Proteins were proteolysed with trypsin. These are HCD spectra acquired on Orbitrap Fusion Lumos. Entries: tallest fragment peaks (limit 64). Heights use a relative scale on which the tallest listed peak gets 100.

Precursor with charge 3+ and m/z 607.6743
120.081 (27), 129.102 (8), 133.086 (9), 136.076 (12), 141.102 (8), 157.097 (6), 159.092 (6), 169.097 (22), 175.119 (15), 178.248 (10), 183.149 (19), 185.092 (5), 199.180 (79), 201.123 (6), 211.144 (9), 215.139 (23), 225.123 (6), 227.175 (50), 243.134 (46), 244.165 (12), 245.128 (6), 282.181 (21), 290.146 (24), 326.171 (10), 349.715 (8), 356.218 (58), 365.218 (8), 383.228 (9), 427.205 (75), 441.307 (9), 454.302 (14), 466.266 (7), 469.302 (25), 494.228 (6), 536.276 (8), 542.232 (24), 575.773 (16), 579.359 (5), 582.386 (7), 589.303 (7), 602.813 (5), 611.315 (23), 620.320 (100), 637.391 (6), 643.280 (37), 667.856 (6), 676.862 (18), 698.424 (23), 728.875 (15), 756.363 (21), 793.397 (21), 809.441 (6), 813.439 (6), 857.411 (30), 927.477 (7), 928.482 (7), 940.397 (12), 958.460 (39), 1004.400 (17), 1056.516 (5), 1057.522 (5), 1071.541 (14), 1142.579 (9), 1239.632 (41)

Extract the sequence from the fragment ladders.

For the precursor at m/z 607.6743 in charge state 3+, the neutral mass is 1820.001 Da.

With water plus a proton (19.018) as the starting point, the y ladder from the C-terminus reads:
y1 175.119: +156.101 = R
y2 290.146: +115.027 = a mass that would fit D
y3 427.205: +137.059 = H
y4 542.232: +115.027 = a mass that would fit D
y5 643.280: +101.048 = T
y6 756.363: +113.083 = L/I
y7 857.411: +101.048 = T
y8 958.460: +101.049 = T
y9 1071.541: +113.081 = L/I
y10 1142.579: +71.038 = A
y11 1239.632: +97.053 = P
Spacing between the final y ion and MH+: 581.38 = an unresolved gap

Take a proton (1.007) as the start and read the b series from the N-terminus:
b2 227.175: +226.168 = a mass that would fit L/I + L/I
b3 356.218: +129.043 = E
b4 469.302: +113.084 = L/I
b5 582.386: +113.084 = L/I

From these steps alone: {226.168}ELLPALTTLT{115.027}H{115.027}R. I and L are not distinguished.

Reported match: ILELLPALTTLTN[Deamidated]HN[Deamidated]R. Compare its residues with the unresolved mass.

226.168 = IL (calculated 226.168)
115.027 = N[Deamidated] (calculated 115.027)
115.027 = N[Deamidated] (calculated 115.027)
Calculated mass 1820.004 Da; observed 1820.001 Da.

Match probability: 99%
Marked peaks: 175.12 = y1, 290.15 = y2, 427.21 = y3, 542.23 = y4, 643.28 = y5, 756.36 = y6, 857.41 = y7, 958.46 = y8, 1071.54 = y9, 536.28 = y9(2+), 1142.58 = y10, 1239.63 = y11, 620.32 = y11(2+), 676.86 = y12(2+), 227.18 = b2, 356.22 = b3, 469.30 = b4, 582.39 = b5, 611.32 = y11-H2O(2+), 667.86 = y12-H2O(2+), 199.18 = a2, 441.31 = a4, 141.10 = int(PA-CO), 169.10 = int(PA), 183.15 = int(LP-CO), 211.14 = int(LP), 215.14 = int(LT), 225.12 = int(LE-H2O), 243.13 = int(LE), 282.18 = int(LPA), 383.23 = int(PALT)